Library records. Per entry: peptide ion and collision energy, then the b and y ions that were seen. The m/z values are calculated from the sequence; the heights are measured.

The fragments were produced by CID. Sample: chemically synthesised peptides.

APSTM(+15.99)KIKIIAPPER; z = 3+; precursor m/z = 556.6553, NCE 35
169.0972	3 [b2]
175.1190	12 [y1]
201.1108	4 [y3^2]
249.6372	12 [y4^2]
256.1292	3 [b3]
285.1557	4 [y5^2]
304.1616	2 [y2]
357.1768	3 [b4]
373.1993	1 [b7^2]
398.2398	4 [y7^2]
401.2143	13 [y3]
437.2468	18 [b8^2]
462.2873	16 [y8^2]
493.7888	37 [b9^2]
498.2671	100 [y4]
504.2122	5 [b5]
518.8293	10 [y9^2]
550.3308	13 [b10^2]
569.3042	74 [y5]
582.8768	2 [y10^2]
585.8494	60 [b11^2]
632.3073	3 [b6]
634.3758	4 [b12^2]
656.3945	7 [y11^2]
682.3882	55 [y6]
706.9183	19 [y12^2]
745.3913	10 [b7]
747.4235	12 [b14^2]
750.4343	70 [y13^2]
795.4723	26 [y7]
798.9608	5 [y14^2]
873.4863	11 [b8]
923.5673	3 [y8]
986.5703	2 [b9]
1036.6514	1 [y9]
1099.6544	1 [b10]
1170.6915	2 [b11]

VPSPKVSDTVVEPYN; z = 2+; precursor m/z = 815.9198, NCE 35
284.1605	1 [b3]
296.1241	3 [y2]
348.2080	1 [b7^2]
381.2133	1 [b4]
393.1768	36 [y3]
456.2453	1 [b9^2]
505.7795	1 [b10^2]
509.3082	1 [b5]
522.2195	8 [y4]
555.3137	1 [b11^2]
608.3766	2 [b6]
619.8350	4 [b12^2]
621.2878	3 [y5]
625.8168	1 [y11^2]
668.3614	4 [b13^2]
674.3432	2 [y12^2]
695.4086	1 [b7]
717.8592	1 [y13^2]
720.3563	1 [y6]
749.8930	8 [b14^2]
766.3856	4 [y14^2]
810.4356	1 [b8]
821.4039	1 [y7]
911.4833	4 [b9]
936.4309	1 [y8]
1010.5517	20 [b10]
1023.4630	1 [y9]
1109.6201	41 [b11]
1122.5314	1 [y10]
1238.6627	100 [b12]
1250.6263	1 [y11]
1335.7155	1 [b13]
1347.6791	1 [y12]
1434.7111	1 [y13]
1498.7788	1 [b14]
1531.7639	1 [y14]

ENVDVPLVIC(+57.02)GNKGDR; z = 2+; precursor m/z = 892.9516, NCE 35
290.1459	1 [y2]
343.1612	1 [b3]
347.1674	2 [y3]
458.1881	4 [b4]
460.2244	1 [y8^2]
475.2623	1 [y4]
509.7585	2 [y9^2]
557.2566	7 [b5]
566.3006	1 [y10^2]
589.3052	1 [y5]
614.8270	25 [y11^2]
646.3267	5 [y6]
654.3093	1 [b6]
664.3612	35 [y12^2]
721.8746	7 [y13^2]
748.3823	1 [b14^2]
767.3934	3 [b7]
771.4089	6 [y14^2]
806.3574	19 [y7]
828.4303	6 [y15^2]
866.4618	4 [b8]
919.4414	24 [y8]
979.5459	2 [b9]
1018.5098	10 [y9]
1131.5939	4 [y10]
1139.5765	1 [b10]
1196.5980	1 [b11]
1228.6467	100 [y11]
1310.6409	1 [b12]
1327.7151	5 [y12]
1438.7358	1 [b13]
1442.7421	4 [y13]
1495.7573	1 [b14]
1541.8104	1 [y14]
1610.7843	4 [b15]

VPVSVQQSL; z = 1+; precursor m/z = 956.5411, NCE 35
296.1969	3 [b3]
347.1925	7 [y3]
383.2289	15 [b4]
475.2511	21 [y4]
482.2973	23 [b5]
574.3195	9 [y5]
610.3559	69 [b6]
661.3515	17 [y6]
738.4145	100 [b7]
760.4199	4 [y7]
825.4465	52 [b8]
857.4727	33 [y8]

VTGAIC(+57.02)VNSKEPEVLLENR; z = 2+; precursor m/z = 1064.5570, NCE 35
329.1819	1 [b4]
418.2045	3 [y3]
442.2660	2 [b5]
531.2885	7 [y4]
580.2924	1 [b11^2]
602.2966	3 [b6]
613.8406	1 [y10^2]
644.3726	14 [y5]
657.3566	1 [y11^2]
693.3401	1 [b13^2]
701.3651	6 [b7]
714.3781	1 [y12^2]
742.8743	1 [b14^2]
743.4410	11 [y6]
763.9123	1 [y13^2]
799.4163	1 [b15^2]
815.4080	4 [b8]
843.9276	16 [y14^2]
855.9584	1 [b16^2]
872.4836	2 [y7]
900.4697	12 [y15^2]
902.4400	3 [b9]
920.4797	1 [b17^2]
935.9882	4 [y16^2]
964.4990	16 [y17^2]
969.5364	100 [y8]
977.5012	1 [b18^2]
1015.0228	9 [y18^2]
1030.5350	7 [b10]
1098.5790	45 [y9]
1159.5776	35 [b11]
1226.6740	18 [y10]
1256.6304	1 [b12]
1313.7059	20 [y11]
1385.6730	5 [b13]
1427.7489	38 [y12]
1484.7413	7 [b14]
1526.8173	13 [y13]
1597.8254	6 [b15]
1686.8479	16 [y14]
1710.9094	3 [b16]
1799.9320	2 [y15]
1839.9520	6 [b17]
1870.9691	1 [y16]
1927.9906	1 [y17]
1953.9950	2 [b18]

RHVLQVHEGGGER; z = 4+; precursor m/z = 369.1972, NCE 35
147.5873	8 [b2^2]
175.1190	26 [y1]
181.0951	1 [y3^2]
197.1215	15 [b3^2]
209.6059	12 [y4^2]
212.1310	1 [b5^3]
238.1166	5 [y5^2]
245.1538	1 [b6^3]
247.7807	1 [y7^3]
253.6635	26 [b4^2]
280.8035	1 [y8^3]
290.8401	34 [b7^3]
294.1673	76 [b2]
302.6379	3 [y6^2]
304.1616	13 [y2]
317.6928	28 [b5^2]
323.4897	2 [y9^3]
333.8543	61 [b8^3]
352.8614	26 [b9^3]
361.1830	26 [y3]
361.1844	26 [y10^3]
367.2270	1 [b6^2]
371.8686	1 [b10^3]
390.8757	4 [b11^3]
393.2357	61 [b3]
394.2072	32 [y11^3]
418.2045	20 [y4]
420.7016	32 [y8^2]
433.8899	25 [b12^3]
435.7565	27 [b7^2]
439.8935	5 [y12^3]
475.2259	100 [y5]
484.7309	61 [y9^2]
500.2778	4 [b8^2]
506.3198	8 [b4]
528.7885	2 [b9^2]
541.2729	87 [y10^2]
557.2993	3 [b10^2]
585.8100	21 [b11^2]
590.8071	11 [y11^2]
604.2686	22 [y6]
634.3784	6 [b5]
650.3312	1 [b12^2]
659.3365	1 [y12^2]
733.4468	18 [b6]
741.3275	9 [y7]
840.3959	3 [y8]
870.5057	1 [b7]
968.4544	1 [y9]

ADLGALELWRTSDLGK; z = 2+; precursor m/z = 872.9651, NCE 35
300.1554	1 [b3]
317.2183	25 [y3]
357.1768	3 [b4]
428.2140	6 [b5]
432.2453	3 [y4]
481.7563	1 [y8^2]
519.2773	4 [y5]
538.2984	1 [y9^2]
541.2980	4 [b6]
563.3062	1 [b10^2]
602.8196	2 [y10^2]
620.3250	10 [y6]
657.3461	1 [b12^2]
659.3617	9 [y11^2]
670.3406	11 [b7]
694.8802	7 [y12^2]
714.8595	2 [b13^2]
723.3910	16 [y13^2]
771.4016	16 [b14^2]
776.4261	22 [y7]
779.9330	100 [y14^2]
783.4247	7 [b8]
799.9123	2 [b15^2]
837.4465	5 [y15^2]
962.5054	28 [y8]
969.5040	5 [b9]
1075.5895	27 [y9]
1125.6051	13 [b10]
1204.6321	25 [y10]
1226.6528	6 [b11]
1313.6848	5 [b12]
1317.7162	13 [y11]
1388.7533	2 [y12]
1428.7118	48 [b13]
1445.7747	3 [y13]
1541.7958	18 [b14]
1558.8588	1 [y14]
1598.8173	7 [b15]